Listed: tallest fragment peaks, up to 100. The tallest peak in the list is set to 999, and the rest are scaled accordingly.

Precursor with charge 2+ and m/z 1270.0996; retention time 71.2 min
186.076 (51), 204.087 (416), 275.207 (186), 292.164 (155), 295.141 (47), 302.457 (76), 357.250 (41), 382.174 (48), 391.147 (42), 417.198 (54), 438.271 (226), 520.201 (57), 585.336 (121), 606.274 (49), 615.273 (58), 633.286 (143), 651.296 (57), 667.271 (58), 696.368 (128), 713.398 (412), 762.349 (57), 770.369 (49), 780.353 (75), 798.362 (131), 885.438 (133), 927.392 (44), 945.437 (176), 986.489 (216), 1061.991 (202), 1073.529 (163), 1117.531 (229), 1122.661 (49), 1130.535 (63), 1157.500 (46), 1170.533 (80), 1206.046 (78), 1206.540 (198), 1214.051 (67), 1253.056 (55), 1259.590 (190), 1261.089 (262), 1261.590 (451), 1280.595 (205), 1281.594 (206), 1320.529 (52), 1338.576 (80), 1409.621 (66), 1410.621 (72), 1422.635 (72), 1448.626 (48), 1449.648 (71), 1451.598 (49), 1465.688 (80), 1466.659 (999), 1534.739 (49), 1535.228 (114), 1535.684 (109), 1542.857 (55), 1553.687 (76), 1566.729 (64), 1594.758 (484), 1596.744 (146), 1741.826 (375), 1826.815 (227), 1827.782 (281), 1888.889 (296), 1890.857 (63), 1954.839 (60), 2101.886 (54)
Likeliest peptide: LSTDSFFFKGEYMTGDQFYKK - 99%
Theoretical neutral mass: 2538.1777 Da
Backbone bonds with an ion: 14 of 20
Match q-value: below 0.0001
Measured neutral mass: 2538.185 Da
What each peak is: 1466.66 = y12 | 1594.76 = y13 | 1261.59 = p-NH3^2+ | 713.40 = y5 | 1741.83 = y14 | 1888.89 = y15 | 1261.09 = p-H2O^2+ | 1117.53 = y9 | 1826.82 = b16 | 438.27 = y3 | 986.49 = y8 | 1281.59 = y10 isotope | 1280.60 = y10 | 1061.99 = y17^2+ | 1259.59 = b11 | 275.21 = y2 | 945.44 = b8 | 1073.53 = b9 | 292.16 = internal YK | 633.29 = b6-H2O | 885.44 = y7 | 798.36 = b7 | 696.37 = y5-NH3 | 585.34 = y4 | 1535.68 = b13-H2O | 1553.69 = b13 | 780.35 = b7-H2O | 1410.62 = y11 isotope | 1422.64 = b12 | 1449.65 = y12-NH3 | 1409.62 = y11 | 1130.54 = b10 | 1954.84 = b17 | 651.30 = b6 | 417.20 = b4 | 2101.89 = b18 | 770.37 = a7 | 382.17 = internal SFF | 1448.63 = y12-H2O | 295.14 = internal FF | 391.15 = internal STDS

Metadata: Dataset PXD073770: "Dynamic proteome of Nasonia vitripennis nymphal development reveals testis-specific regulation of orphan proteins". Sample source (organism): Nasonia vitripennis. Cleaved with trypsin. Data acquired on Q Exactive HF.